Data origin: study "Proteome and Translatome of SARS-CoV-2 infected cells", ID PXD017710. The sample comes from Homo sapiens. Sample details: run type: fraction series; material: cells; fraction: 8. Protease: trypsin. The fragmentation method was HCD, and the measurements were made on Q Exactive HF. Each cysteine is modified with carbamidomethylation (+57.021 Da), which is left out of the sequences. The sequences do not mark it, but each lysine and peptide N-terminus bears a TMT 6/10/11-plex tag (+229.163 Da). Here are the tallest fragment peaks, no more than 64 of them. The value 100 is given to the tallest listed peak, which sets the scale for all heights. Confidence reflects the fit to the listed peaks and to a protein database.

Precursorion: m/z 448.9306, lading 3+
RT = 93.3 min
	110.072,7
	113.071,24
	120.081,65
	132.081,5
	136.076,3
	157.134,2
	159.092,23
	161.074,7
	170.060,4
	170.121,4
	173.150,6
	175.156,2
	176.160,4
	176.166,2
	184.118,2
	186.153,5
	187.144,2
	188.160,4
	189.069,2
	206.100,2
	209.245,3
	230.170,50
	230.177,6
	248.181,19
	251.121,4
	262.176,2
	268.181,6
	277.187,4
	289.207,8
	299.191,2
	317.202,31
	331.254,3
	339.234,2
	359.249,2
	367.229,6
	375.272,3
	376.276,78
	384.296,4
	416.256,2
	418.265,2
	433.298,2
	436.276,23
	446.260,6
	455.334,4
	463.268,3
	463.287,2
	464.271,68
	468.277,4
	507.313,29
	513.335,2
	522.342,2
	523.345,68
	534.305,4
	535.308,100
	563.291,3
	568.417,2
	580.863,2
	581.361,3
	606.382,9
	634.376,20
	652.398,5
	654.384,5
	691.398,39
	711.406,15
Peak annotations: 376.28 y1 | 523.35 y2 | 262.18 y2^2 | 654.38 y3 | 711.41 y4 | 317.20 b1 | 464.27 b2 | 535.31 b3 | 634.38 b4 | 691.40 b5 | 359.25 y1-NH3 | 446.26 b2-H2O | 289.21 a1 | 436.28 a2 | 507.31 a3 | 606.38 a4 | 161.07 GM-CO internal | 189.07 GM internal | 120.08 Imm-F | 230.17 cleaved tag
Likeliest peptide: SFAVGMFK (confidence 99%)
Theoretical neutral mass: 1343.7677 Da
Explained intensity: 76%
Source protein: Very long-chain specific acyl-CoA dehydrogenase, mitochondrial (ACADVL, P49748)
Species: Homo sapiens
Measured neutral mass: 1343.770 Da
Order not shown by the fragments: none